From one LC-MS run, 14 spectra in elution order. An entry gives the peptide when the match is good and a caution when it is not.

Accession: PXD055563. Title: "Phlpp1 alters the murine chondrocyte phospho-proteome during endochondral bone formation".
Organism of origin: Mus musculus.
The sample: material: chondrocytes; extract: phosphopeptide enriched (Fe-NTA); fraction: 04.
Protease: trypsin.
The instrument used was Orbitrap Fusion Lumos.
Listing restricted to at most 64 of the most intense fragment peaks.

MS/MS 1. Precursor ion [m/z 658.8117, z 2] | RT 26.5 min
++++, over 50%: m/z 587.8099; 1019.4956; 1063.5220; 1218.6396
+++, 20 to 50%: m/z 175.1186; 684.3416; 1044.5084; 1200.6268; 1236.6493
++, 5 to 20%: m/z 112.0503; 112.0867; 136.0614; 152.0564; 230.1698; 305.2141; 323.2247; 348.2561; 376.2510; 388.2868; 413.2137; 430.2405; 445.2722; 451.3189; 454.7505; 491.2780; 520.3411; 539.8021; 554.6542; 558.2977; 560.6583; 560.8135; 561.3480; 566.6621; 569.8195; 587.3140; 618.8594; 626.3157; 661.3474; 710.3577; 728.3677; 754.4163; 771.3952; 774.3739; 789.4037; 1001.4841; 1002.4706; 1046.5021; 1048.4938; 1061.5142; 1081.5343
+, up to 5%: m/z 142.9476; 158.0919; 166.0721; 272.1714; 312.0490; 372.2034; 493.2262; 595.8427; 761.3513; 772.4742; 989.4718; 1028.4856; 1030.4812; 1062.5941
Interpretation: [TMTpro]-ADTS[Phospho]QPSAR
ID confidence: low, 50%
Competing matches: [TMTpro]-ADT[Phospho]SQPSAR (low, 45%)
The site of the modification is ambiguous.
Labelled peaks (top candidate): y1 at 175.1186, y4 at 430.2405, y5 at 558.2977, b1 at 376.2510, b2 at 491.2780, y1-17 at 158.0919, y4-17 at 413.2137, y7-98 at 728.3677, b4-98 at 661.3474, b5-98 at 789.4037, a1 at 348.2561, immonium R-17 at 112.0867, intact tag at 305.2141

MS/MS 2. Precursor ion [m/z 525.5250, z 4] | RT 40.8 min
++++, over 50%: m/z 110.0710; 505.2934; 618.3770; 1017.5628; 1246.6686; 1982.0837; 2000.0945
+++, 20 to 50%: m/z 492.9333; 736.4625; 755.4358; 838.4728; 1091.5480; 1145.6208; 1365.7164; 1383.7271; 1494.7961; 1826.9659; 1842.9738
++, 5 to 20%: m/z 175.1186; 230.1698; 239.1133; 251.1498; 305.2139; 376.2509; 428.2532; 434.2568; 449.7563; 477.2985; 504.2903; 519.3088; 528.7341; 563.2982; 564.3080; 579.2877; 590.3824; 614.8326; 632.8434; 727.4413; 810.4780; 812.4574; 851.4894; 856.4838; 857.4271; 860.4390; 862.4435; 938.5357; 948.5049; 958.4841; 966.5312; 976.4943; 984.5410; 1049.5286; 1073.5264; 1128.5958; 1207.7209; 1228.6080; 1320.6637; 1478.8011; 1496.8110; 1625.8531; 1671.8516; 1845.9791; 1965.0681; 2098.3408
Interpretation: [TMTpro]-AEIHTQPS[Phospho]DK[TMTpro]ER
ID confidence: high, 99%
Labelled peaks: y1 at 175.1186, y3 at 736.4625, y4 at 851.4894, b1 at 376.2509, b2 at 505.2934, b3 at 618.3770, b4 at 755.4358, b5 at 856.4838, b6 at 984.5410, y6-98 at 1017.5628, y7-98 at 1145.6208, y8-98 at 1246.6686, y9-98 at 1383.7271, y10-98 at 1496.8110, y11-98 at 1625.8531, b5-18 at 838.4728, b6-18 at 966.5312, a2 at 477.2985, a3 at 590.3824, a4 at 727.4413, internal HT at 239.1133, internal IH at 251.1498, immonium H at 110.0710, intact tag at 305.2139

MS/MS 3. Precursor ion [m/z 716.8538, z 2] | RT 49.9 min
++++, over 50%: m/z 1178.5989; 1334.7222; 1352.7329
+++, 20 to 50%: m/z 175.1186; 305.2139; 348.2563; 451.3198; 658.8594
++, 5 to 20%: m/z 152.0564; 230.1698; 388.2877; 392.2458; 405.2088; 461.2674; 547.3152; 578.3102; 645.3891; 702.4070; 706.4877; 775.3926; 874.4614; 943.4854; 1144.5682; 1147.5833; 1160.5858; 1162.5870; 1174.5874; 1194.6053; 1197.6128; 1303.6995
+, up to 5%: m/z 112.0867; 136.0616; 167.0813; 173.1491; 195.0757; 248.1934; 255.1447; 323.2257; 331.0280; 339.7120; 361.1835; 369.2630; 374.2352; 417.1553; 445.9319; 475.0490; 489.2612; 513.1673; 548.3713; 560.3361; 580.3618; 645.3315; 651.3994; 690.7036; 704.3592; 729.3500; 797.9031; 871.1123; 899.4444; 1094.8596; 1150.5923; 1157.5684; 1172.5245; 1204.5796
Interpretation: [TMTpro]-SS[Phospho]VAAVETER
ID confidence: fairly high, 90%
Labelled peaks: y1 at 175.1186, y3 at 405.2088, y6 at 704.3592, y7 at 775.3926, y8 at 874.4614, b1 at 392.2458, b4 at 729.3500, y9-98 at 943.4854, b2-98 at 461.2674, b3-98 at 560.3361, b5-98 at 702.4070, immonium R-17 at 112.0867, intact tag at 305.2139

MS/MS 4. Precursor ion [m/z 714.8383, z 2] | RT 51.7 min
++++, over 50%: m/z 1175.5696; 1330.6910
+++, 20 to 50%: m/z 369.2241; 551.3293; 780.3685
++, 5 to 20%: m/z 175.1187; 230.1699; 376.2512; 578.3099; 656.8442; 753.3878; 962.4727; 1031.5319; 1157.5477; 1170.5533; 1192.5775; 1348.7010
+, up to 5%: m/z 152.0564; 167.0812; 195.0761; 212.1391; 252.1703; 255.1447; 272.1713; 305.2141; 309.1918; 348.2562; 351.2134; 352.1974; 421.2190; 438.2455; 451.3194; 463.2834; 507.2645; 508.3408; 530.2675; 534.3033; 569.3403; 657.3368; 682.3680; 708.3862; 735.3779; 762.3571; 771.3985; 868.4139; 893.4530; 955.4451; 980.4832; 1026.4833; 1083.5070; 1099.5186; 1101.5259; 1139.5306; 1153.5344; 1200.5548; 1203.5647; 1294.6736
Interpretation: [TMTpro]-ASDSDLS[Phospho]PPR
ID confidence: high, 99%
Labelled peaks: y1 at 175.1187, y2 at 272.1713, y3 at 369.2241, b1 at 376.2512, b2 at 463.2834, b3 at 578.3099, b5 at 780.3685, b6 at 893.4530, y2-17 at 255.1447, y3-18 at 351.2134, y3-17 at 352.1974, y4-98 at 438.2455, y5-98 at 551.3293, y7-98 at 753.3878, y8-98 at 868.4139, y9-98 at 955.4451, b5-18 at 762.3571, b7-98 at 962.4727, a1 at 348.2562, intact tag at 305.2141

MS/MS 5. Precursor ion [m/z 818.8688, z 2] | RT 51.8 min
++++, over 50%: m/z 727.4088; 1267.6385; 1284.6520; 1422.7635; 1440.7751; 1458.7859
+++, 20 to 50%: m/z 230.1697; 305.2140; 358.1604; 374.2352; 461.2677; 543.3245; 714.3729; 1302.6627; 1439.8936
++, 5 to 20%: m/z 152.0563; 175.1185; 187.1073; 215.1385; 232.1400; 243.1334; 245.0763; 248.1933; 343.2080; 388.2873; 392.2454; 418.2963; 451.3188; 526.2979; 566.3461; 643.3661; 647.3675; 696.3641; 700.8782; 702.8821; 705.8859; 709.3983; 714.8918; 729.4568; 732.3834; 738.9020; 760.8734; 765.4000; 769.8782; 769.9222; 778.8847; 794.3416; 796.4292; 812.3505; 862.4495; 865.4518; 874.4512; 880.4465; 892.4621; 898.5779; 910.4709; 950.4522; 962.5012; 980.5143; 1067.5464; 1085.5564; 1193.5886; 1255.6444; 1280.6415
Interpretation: [TMTpro]-SS[Phospho]PSS[Phospho]PSPTLGR
ID confidence: low, 45%
Competing matches: [TMTpro]-S[Phospho]SPSS[Phospho]PSPTLGR (low, 40%); something else (very low, 15%)
The site of the modification is ambiguous.
Labelled peaks (top candidate): y1 at 175.1185, y2 at 232.1400, y5 at 543.3245, y7 at 727.4088, b1 at 392.2454, y5-17 at 526.2979, y7-18 at 709.3983, y8-98 at 796.4292, y10-98 at 980.5143, b2-98 at 461.2677, b5-98 at 812.3505, parent-98^2 at 769.8782, intact tag at 305.2140

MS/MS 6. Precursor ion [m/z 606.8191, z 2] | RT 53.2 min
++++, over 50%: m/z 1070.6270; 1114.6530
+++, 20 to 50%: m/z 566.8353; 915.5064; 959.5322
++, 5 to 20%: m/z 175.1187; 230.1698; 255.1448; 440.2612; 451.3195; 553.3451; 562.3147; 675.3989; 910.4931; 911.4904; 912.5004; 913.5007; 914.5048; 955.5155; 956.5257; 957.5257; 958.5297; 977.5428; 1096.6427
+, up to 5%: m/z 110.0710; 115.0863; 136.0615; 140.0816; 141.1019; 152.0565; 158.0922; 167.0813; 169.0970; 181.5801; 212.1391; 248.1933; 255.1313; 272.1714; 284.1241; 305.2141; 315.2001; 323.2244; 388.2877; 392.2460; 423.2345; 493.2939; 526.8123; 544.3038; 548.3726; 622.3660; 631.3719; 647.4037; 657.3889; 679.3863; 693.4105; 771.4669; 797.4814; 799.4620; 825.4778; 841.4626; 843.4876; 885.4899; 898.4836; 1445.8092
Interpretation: [TMTpro]-STS[Phospho]LPAPR
ID confidence: high, 98%
Labelled peaks: y1 at 175.1187, y2 at 272.1714, y4 at 440.2612, y5 at 553.3451, b1 at 392.2460, b2 at 493.2939, y1-17 at 158.0922, y2-17 at 255.1448, y4-17 at 423.2345, y6-98 at 622.3660, b3-98 at 562.3147, b4-98 at 675.3989, b6-98 at 843.4876, intact tag at 305.2141

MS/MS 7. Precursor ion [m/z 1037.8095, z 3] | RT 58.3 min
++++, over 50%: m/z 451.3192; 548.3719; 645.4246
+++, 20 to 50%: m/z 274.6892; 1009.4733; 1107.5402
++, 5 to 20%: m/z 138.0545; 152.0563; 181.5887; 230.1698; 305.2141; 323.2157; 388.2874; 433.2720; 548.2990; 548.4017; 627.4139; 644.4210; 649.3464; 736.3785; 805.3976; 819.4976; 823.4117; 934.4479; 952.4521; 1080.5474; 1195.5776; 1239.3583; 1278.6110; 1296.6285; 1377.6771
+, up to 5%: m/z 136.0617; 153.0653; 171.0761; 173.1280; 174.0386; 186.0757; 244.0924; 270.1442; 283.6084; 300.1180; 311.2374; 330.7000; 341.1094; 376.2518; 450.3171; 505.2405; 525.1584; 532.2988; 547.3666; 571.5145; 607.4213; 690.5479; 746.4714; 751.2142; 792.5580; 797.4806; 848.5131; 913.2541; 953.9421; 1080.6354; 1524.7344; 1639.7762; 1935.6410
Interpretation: [TMTpro]-QDTSSEGVSTVEDQNDS[Phospho]DSTPPK[TMTpro]
ID confidence: low, 55%
Competing matches: [TMTpro]-QDTSSEGVSTVEDQNDSDS[Phospho]TPPK[TMTpro] (low, 45%)
The site of the modification is ambiguous.
Labelled peaks (top candidate): y1 at 451.3192, y2 at 548.3719, y2^2 at 274.6892, y3 at 645.4246, y3^2 at 323.2157, y4 at 746.4714, b1 at 433.2720, b2 at 548.2990, b3 at 649.3464, b4 at 736.3785, b5 at 823.4117, b6 at 952.4521, b7 at 1009.4733, b9 at 1195.5776, b10 at 1296.6285, b12 at 1524.7344, y3-18 at 627.4139, b5-18 at 805.3976, b6-18 at 934.4479, b10-18 at 1278.6110, b11-18 at 1377.6771, internal DQ at 244.0924, intact tag at 305.2141

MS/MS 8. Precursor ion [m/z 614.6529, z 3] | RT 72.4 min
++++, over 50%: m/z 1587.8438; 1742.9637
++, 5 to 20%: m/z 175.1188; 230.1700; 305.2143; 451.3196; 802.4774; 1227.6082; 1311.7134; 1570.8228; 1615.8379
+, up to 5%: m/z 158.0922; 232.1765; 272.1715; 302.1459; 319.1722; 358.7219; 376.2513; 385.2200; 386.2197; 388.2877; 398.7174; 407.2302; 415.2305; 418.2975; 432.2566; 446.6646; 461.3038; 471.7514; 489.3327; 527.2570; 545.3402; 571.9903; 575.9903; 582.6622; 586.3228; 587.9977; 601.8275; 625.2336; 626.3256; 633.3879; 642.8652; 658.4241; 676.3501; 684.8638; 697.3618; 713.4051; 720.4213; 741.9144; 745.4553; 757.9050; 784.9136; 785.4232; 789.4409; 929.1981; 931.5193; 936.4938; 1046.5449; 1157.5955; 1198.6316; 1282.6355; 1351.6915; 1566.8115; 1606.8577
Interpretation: [TMTpro]-APS[Phospho]RDEGSLLLGSR
ID confidence: fairly high, 90%
Labelled peaks: y1 at 175.1188, y3 at 319.1722, y4 at 432.2566, y5 at 545.3402, y6 at 658.4241, y7 at 745.4553, y8 at 802.4774, y9 at 931.5193, y10 at 1046.5449, y11^2 at 601.8275, b1 at 376.2513, y1-17 at 158.0922, y3-17 at 302.1459, y4-17 at 415.2305, y13-98^2 at 684.8638, b5-98^2 at 407.2302, b6-98^2 at 471.7514, b11-98^2 at 713.4051, b12-98^2 at 741.9144, b13-98^2 at 785.4232, intact tag at 305.2143

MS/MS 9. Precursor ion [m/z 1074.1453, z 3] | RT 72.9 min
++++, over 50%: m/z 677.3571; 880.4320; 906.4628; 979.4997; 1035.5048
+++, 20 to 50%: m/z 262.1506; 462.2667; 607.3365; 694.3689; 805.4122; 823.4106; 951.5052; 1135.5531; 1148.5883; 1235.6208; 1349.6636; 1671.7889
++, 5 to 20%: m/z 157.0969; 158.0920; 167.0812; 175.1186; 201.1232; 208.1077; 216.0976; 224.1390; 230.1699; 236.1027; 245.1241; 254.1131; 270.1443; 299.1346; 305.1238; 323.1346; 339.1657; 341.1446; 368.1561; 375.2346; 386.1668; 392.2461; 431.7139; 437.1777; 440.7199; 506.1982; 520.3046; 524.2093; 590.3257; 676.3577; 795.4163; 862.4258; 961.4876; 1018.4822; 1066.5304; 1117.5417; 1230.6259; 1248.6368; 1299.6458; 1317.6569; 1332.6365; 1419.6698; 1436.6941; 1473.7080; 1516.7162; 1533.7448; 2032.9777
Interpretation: [TMTpro]-SQSSEGVSS[Phospho]LSSS[Phospho]PSNSLETQSQSLSR
ID confidence: low, 55%
Competing matches: [TMTpro]-SQSSEGVSS[Phospho]LSS[Phospho]SPSNSLETQSQSLSR (very low, 10%); [TMTpro]-SQSSEGVSS[Phospho]LS[Phospho]SSPSNSLETQSQSLSR (very low, 10%); [TMTpro]-SQSSEGVSSLSS[Phospho]S[Phospho]PSNSLETQSQSLSR (very low, 10%); something else (very low, 15%)
The site of the modification is ambiguous.
Labelled peaks (top candidate): y1 at 175.1186, y2 at 262.1506, y3 at 375.2346, y4 at 462.2667, y5 at 590.3257, y6 at 677.3571, y7 at 805.4122, y8 at 906.4628, y9 at 1035.5048, y10 at 1148.5883, y11 at 1235.6208, y12 at 1349.6636, y13 at 1436.6941, y14 at 1533.7448, b1 at 392.2461, b2 at 520.3046, b3 at 607.3365, b4 at 694.3689, b5 at 823.4106, b6 at 880.4320, b7 at 979.4997, b8 at 1066.5304, y1-17 at 158.0920, y2-17 at 245.1241, y9-17 at 1018.4822, y12-17 at 1332.6365, y13-17 at 1419.6698, y14-17 at 1516.7162, b4-18 at 676.3577, b6-18 at 862.4258, b7-18 at 961.4876, b9-98 at 1135.5531, b10-98 at 1248.6368, a5 at 795.4163, a7 at 951.5052, internal GV at 157.0969, internal LS at 201.1232, internal QS at 216.0976, internal PSN at 299.1346, internal PSNS at 386.1668

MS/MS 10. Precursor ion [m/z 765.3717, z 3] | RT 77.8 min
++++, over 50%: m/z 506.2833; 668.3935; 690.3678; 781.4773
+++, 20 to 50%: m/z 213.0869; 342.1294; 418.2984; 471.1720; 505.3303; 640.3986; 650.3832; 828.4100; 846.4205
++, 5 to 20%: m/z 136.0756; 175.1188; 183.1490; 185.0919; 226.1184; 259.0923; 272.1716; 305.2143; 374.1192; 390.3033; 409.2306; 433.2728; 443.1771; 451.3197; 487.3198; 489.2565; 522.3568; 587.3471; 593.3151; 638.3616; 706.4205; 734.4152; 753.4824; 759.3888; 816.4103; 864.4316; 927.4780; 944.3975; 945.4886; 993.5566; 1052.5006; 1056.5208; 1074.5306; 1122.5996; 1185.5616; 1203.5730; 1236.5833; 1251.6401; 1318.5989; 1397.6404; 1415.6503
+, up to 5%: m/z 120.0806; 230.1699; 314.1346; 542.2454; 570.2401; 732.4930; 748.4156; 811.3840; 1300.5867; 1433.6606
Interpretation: [TMTpro]-ISYIPDEEVSS[Phospho]PSPPHR
ID confidence: high, 98%
Labelled peaks: y1 at 175.1188, y3 at 409.2306, y4 at 506.2833, y5 at 593.3151, y6 at 690.3678, y8 at 944.3975, b1 at 418.2984, b2 at 505.3303, b3 at 668.3935, b4 at 781.4773, b6 at 993.5566, b7 at 1122.5996, b8 at 1251.6401, y4-17 at 489.2565, y7-98 at 759.3888, y8-98 at 846.4205, y9-98 at 945.4886, y10-98 at 1074.5306, y11-98 at 1203.5730, y12-98 at 1318.5989, y13-98 at 1415.6503, b2-18 at 487.3198, b3-18 at 650.3832, a1 at 390.3033, a3 at 640.3986, a4 at 753.4824, internal PS at 185.0919, internal PD at 213.0869, internal EE at 259.0923, internal PDE at 342.1294, internal DEE at 374.1192, internal PDEE at 471.1720, internal PDEEV at 570.2401, immonium Y at 136.0756, intact tag at 305.2143

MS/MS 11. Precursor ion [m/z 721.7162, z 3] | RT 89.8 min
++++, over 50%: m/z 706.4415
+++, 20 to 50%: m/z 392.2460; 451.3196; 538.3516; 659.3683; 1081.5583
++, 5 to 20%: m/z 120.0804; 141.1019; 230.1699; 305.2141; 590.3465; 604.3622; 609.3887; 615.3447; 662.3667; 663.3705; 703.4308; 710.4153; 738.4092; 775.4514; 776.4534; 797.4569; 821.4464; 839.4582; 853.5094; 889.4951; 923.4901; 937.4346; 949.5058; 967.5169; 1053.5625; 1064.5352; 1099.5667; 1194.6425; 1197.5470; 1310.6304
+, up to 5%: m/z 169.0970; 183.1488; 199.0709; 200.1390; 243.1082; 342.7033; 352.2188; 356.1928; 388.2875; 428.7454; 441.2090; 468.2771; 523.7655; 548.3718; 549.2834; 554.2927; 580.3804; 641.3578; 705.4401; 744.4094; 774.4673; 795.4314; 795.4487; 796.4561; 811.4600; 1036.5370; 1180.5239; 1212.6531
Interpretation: [TMTpro]-SPTS[Phospho]PTQNLFPASK[TMTpro]
ID confidence: fairly high, 95%
Labelled peaks: y1 at 451.3196, y2 at 538.3516, y3 at 609.3887, y4 at 706.4415, y5 at 853.5094, b1 at 392.2460, b3 at 590.3465, b8 at 1197.5470, b9 at 1310.6304, y11-98^2 at 738.4092, b4-98 at 659.3683, b6-18 at 937.4346, b8-98 at 1099.5667, b8-17 at 1180.5239, b9-98 at 1212.6531, internal PA-28 at 141.1019, internal PA at 169.0970, internal QN at 243.1082, internal QNL at 356.1928, internal PTQN at 441.2090, internal PTQNL at 554.2927, immonium F at 120.0804, intact tag at 305.2141

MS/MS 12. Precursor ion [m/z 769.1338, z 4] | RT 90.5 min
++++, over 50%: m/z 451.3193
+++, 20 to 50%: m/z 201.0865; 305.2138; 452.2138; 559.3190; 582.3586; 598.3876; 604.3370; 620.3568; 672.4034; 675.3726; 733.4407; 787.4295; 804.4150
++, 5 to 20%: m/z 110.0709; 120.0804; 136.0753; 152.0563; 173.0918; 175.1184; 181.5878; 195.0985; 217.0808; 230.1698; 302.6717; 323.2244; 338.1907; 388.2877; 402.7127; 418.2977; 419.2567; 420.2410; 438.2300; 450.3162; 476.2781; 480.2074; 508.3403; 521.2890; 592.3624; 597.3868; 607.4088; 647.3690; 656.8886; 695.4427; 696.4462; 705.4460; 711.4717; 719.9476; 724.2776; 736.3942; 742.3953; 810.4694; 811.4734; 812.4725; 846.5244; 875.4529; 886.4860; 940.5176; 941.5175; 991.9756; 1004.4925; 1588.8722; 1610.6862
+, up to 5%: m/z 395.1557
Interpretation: [TMTpro]-NGQAEAEEATEQTHIS[Phospho]PNAIFK[TMTpro]
ID confidence: fairly high, 95%
Labelled peaks: y1 at 451.3193, y2 at 598.3876, y3 at 711.4717, b1 at 419.2567, b2 at 476.2781, b3 at 604.3370, b4 at 675.3726, b5 at 804.4150, b6 at 875.4529, b7 at 1004.4925, y9-98^2 at 656.8886, y13-98^2 at 886.4860, b16-98^2 at 991.9756, immonium H at 110.0709, immonium F at 120.0804, intact tag at 305.2138

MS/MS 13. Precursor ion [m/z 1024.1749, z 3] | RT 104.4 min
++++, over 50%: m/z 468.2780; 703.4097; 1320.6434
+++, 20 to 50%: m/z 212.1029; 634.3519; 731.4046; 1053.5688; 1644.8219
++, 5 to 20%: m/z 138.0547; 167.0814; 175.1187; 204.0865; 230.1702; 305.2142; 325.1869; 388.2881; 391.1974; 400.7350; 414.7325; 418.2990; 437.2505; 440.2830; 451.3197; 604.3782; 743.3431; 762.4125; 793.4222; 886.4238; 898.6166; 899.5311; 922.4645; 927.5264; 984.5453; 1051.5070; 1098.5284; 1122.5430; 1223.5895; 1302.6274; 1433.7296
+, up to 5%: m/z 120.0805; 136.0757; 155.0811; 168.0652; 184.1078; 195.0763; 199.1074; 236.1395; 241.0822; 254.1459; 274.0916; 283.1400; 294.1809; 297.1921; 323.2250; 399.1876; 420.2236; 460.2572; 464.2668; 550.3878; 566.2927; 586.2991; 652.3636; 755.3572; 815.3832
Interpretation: [TMTpro]-YPS[Phospho]PPVGSVSAPNLPTAEENLEYVR
ID confidence: high, 99%
Labelled peaks: y1 at 175.1187, y3 at 437.2505, y4 at 566.2927, y6 at 793.4222, y7 at 922.4645, y8 at 1051.5070, y9 at 1122.5430, y10 at 1223.5895, y11 at 1320.6434, y12 at 1433.7296, y14 at 1644.8219, b1 at 468.2780, y3-17 at 420.2236, y11-18 at 1302.6274, b3-98 at 634.3519, b4-98 at 731.4046, b6-98 at 927.5264, b7-98 at 984.5453, a1 at 440.2830, internal PN-28 at 184.1078, internal PT at 199.1074, internal PN at 212.1029, internal APN at 283.1400, internal PPV at 294.1809, internal PNL at 325.1869, internal PTAE at 399.1876, immonium Y at 136.0757, intact tag at 305.2142

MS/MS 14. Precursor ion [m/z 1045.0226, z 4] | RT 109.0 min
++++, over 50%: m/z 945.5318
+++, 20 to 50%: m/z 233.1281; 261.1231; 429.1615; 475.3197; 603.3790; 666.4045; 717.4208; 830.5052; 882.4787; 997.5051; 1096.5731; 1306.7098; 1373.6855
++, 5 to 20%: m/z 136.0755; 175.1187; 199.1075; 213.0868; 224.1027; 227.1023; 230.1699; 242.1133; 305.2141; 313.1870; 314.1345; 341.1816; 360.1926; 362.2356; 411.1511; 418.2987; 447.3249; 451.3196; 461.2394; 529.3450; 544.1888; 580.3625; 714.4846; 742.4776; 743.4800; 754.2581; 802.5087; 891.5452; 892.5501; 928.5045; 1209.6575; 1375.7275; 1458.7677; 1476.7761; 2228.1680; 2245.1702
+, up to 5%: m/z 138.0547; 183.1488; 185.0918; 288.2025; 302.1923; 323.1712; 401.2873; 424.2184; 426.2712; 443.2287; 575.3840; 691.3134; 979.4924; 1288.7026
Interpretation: [TMTpro]-GIQNIDPESDPYVTPGSVLGGTTTS[Phospho]PIVDTDHQLLR
ID confidence: fairly high, 95%
Labelled peaks: y1 at 175.1187, y2 at 288.2025, y3 at 401.2873, y4 at 529.3450, y5 at 666.4045, y7 at 882.4787, y8 at 997.5051, y9 at 1096.5731, y10 at 1209.6575, y11 at 1306.7098, b1 at 362.2356, b2 at 475.3197, b3 at 603.3790, b4 at 717.4208, b5 at 830.5052, b6 at 945.5318, b10 at 1373.6855, y8-18 at 979.4924, y11-18 at 1288.7026, y12-98 at 1375.7275, y13-98 at 1476.7761, b6-17 at 928.5045, a2 at 447.3249, a3 at 575.3840, a5 at 802.5087, internal DP-28 at 185.0918, internal TP at 199.1075, internal DP at 213.0868, internal PGS-18 at 224.1027, internal PE at 227.1023, internal PY-28 at 233.1281, internal PGS at 242.1133, internal PY at 261.1231, internal PES at 314.1345, internal PGSV at 341.1816, internal PYV at 360.1926, internal DPES at 429.1615, internal PYVT at 461.2394, immonium Y at 136.0755, intact tag at 305.2141